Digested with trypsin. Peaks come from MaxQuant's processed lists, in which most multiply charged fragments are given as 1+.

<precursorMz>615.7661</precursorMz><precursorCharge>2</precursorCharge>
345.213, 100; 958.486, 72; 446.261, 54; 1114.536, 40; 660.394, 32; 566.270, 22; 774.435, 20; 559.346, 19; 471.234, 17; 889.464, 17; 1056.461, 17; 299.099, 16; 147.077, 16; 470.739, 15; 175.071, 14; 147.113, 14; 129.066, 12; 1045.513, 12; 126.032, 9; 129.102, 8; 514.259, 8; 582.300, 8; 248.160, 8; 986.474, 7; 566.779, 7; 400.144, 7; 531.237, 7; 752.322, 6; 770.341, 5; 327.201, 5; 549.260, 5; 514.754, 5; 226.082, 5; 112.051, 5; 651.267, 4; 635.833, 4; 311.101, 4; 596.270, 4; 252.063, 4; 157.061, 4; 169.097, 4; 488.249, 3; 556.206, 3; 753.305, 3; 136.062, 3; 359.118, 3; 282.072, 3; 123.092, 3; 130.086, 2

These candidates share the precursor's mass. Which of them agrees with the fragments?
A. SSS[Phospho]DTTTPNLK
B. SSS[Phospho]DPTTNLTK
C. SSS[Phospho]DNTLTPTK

Chosen: C (SSS[Phospho]DNTLTPTK). b and y ions matched: 5 for A, 6 for B and 10 for C.

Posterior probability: 0.99
Marked peaks:
y1	147.113
y2	248.160
y3	345.213
y4	446.261
y5	559.346
y6	660.394
y7	774.435
y8	889.464
y9	1056.461
b2	175.071
y1-H2O	129.102
y1-NH3	130.086
y3-H2O	327.201
y9-H3PO4	958.486
y10-H3PO4	1045.513
b2-H2O	157.061
b4-H3PO4	359.118
a2	147.077
precursor-H3PO4 2+	566.779